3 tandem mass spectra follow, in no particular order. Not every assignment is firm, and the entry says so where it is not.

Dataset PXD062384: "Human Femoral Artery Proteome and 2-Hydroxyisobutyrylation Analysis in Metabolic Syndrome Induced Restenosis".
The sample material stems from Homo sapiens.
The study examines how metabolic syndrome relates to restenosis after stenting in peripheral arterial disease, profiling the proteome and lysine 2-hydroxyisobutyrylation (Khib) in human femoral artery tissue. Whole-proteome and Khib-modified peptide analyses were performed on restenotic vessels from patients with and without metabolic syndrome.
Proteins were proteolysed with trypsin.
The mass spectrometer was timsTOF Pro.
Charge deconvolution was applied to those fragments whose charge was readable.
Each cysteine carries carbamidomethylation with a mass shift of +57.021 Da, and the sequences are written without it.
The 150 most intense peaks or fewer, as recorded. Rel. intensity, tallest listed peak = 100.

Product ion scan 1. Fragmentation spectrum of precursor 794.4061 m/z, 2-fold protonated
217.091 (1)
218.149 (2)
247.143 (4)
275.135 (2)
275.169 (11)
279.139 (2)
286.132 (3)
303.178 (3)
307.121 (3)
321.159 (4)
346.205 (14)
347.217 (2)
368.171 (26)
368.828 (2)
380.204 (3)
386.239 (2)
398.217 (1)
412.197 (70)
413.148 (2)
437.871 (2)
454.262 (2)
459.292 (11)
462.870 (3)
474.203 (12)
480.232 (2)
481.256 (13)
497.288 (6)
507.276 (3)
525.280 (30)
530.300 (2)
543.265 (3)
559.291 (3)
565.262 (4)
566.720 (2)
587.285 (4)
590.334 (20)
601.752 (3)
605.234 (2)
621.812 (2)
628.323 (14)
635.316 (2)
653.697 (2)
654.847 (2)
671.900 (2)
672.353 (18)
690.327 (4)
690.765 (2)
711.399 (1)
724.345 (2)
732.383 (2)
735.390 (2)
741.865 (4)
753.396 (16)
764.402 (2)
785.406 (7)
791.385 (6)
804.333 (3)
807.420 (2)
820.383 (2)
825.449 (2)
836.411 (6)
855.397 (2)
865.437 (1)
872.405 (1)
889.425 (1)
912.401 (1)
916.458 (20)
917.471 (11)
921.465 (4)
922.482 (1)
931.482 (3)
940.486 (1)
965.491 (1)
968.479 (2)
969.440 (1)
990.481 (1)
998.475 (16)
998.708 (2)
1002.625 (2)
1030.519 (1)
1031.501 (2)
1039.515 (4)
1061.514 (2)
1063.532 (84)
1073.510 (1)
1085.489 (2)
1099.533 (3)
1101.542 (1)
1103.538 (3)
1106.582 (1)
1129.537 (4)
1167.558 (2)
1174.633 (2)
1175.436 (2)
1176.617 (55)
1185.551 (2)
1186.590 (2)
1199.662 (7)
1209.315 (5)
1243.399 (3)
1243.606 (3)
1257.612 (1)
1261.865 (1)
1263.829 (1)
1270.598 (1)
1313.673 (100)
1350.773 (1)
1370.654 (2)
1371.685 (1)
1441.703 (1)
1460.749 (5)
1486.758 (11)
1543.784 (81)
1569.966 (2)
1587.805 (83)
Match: (+26)-TFHIFYYMIAGAK
Confidence: moderate, 80%
Fragment annotation: 218.149 y2, 275.169 y3, 346.205 y4, 459.292 y5, 590.334 y6, 753.396 y7, 916.458 y8, 1063.532 y9, 1176.617 y10, 1313.673 y11, 1460.749 y12, 275.135 b2, 412.197 b3, 525.280 b4, 672.353 b5, 998.475 b7, 1129.537 b8, 565.262 b8(2+), 621.812 b9(2+), 1370.654 b11, 1441.703 b12, 507.276 b4-H2O, 247.143 a2, 497.288 a4, 785.406 precursor-H2O(2+), 1587.805 precursor, 398.217 int(FHI), 474.203 int(FYY), 587.285 int(IFYY)

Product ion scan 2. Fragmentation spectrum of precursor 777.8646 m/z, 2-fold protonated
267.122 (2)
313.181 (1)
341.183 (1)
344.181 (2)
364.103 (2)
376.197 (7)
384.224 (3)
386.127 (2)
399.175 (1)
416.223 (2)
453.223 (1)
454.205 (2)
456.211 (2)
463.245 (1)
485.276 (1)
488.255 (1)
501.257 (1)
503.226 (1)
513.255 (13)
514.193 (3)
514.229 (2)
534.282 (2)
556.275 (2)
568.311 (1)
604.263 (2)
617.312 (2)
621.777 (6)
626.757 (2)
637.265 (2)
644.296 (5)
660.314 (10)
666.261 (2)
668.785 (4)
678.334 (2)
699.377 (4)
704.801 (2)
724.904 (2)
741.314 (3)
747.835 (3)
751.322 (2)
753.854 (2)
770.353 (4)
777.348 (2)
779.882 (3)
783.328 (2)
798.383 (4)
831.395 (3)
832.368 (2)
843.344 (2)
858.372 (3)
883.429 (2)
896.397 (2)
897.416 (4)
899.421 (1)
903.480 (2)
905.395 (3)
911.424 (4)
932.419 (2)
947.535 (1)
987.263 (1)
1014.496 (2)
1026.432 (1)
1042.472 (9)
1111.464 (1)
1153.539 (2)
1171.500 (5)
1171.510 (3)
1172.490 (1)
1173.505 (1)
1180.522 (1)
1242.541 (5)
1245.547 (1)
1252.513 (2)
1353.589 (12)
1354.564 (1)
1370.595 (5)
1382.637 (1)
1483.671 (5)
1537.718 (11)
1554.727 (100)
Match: ALQAEMNHFHSNR
Confidence: very strong, 99%
Stretches of unproven order: E5-M6, N7-H8, S11-R13
Fragment annotation: 376.197 y3, 513.255 y4, 660.314 y5, 911.424 y7, 456.211 y7(2+), 1171.510 y9, 1242.541 y10, 621.777 y10(2+), 1370.595 y11, 1483.671 y12, 313.181 b3, 384.224 b4, 644.296 b6, 1042.472 b9, 1353.589 y11-NH3, 741.314 b7-NH3, 1554.727 precursor, 399.175 int(NHF)

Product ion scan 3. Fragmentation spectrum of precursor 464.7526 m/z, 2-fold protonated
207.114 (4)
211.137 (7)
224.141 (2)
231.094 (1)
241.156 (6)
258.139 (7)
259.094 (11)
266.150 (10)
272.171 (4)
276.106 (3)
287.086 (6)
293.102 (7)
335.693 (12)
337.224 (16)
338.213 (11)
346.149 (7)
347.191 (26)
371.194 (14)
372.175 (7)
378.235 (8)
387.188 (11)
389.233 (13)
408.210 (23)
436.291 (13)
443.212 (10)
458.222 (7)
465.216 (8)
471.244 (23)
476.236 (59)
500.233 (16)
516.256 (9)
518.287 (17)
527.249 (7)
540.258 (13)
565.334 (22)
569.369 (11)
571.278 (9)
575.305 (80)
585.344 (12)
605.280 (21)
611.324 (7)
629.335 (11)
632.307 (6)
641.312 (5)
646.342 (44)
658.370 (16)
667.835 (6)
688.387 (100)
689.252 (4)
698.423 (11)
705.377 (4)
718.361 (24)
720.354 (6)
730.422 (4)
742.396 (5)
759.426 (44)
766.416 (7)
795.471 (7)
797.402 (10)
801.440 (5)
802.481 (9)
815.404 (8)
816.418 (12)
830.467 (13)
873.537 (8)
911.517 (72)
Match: LPLAEEEK
Confidence: very weak, 35%
Other contenders: EQ(deam)LAPLEK - very weak, 15%
Fragment annotation for the leading candidate: 605.280 y5, 718.361 y6, 815.404 y7, 408.210 y7(2+), 387.188 y3-H2O, 797.402 y7-H2O